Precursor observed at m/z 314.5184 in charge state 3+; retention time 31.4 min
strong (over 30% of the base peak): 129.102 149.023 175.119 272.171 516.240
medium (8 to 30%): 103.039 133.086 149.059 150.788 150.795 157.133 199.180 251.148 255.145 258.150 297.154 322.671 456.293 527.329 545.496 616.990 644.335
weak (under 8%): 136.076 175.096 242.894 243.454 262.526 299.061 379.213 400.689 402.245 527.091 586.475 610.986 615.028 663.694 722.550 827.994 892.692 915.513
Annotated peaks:
mz,ion
157.133,a2+
175.119,y1+
255.145,y2-NH3+
272.171,y2+
322.671,y5++
379.213,y6++
516.240,y4+
644.335,y5+
Proposed peptide: ALLKDEPR (0.99)
Modifications: none
Share of listed intensity explained: 32%
Bonds covered: 5 of 7
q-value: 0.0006
Measured neutral mass: 940.533 Da

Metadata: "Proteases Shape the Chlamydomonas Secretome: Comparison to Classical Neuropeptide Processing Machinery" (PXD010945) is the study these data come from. Material from Chlamydomonas reinhardtii was analysed. Proteins were proteolysed with trypsin. Measurements were performed with Orbitrap Fusion as the instrument.